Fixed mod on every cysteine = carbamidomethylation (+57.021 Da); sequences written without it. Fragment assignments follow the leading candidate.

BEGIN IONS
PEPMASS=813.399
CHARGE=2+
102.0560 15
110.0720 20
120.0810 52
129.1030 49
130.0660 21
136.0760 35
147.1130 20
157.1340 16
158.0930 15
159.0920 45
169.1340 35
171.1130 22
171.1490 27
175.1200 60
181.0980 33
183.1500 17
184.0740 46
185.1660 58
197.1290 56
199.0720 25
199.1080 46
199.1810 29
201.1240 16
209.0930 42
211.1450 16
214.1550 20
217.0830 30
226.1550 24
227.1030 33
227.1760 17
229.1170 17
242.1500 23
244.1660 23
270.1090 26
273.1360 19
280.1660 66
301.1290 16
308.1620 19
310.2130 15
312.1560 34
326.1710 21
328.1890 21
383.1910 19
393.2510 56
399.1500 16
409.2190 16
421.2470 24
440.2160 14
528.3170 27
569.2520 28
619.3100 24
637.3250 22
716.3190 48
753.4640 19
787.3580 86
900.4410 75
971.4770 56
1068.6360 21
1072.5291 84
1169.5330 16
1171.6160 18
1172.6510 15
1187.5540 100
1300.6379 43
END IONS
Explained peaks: 175.1200 y1 +R, 409.2190 y3 +YA, 569.2520 y4 +C, 716.3190 y5 +F, 787.3580 y6 +A, 900.4410 y7 +L, 971.4770 y8 +A, 1072.5291 y9 +T, 1187.5540 y10 +D, 1300.6379 y11 +I, 227.1030 b2 +EP, 326.1710 b3 +V, 158.0930 y1-NH3, 1169.5330 y10-H2O, 209.0930 b2-H2O, 308.1620 b3-H2O, 421.2470 b4-H2O, 637.3250 b6-H2O, 102.0560 a1, 199.1080 a2, 169.1340 PV-CO internal, 197.1290 PV internal, 199.0720 DT-H2O internal, 201.1240 ID-CO internal, 217.0830 DT internal, 229.1170 ID internal, 310.2130 PVI internal, 328.1890 VID internal, 120.0810 imm(F), 136.0760 imm(Y)
Peptide: EPVIDTALAFCYAR [near certain]
Modified residues: only the fixed ones
Molecular formula: C73H112N18O22S
Intensity explained: 56%
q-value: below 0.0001
Source protein: Clathrin heavy chain (NCU02510, Q7SHV2)
Order not shown by the fragments: E1-P2, Y12-A13

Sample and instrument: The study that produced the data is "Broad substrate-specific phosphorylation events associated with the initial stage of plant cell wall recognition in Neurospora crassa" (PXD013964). The analysed material came from Neurospora crassa. Experimental condition: strain: FGSC 2489; genotype: wild type; medium: Vogel's salts, pre-grown on 2% sucrose; treatment: D-xylose; dose: 2 mM; time: 2 minute. Digestion of the proteins employed trypsin. Acquired on Q Exactive.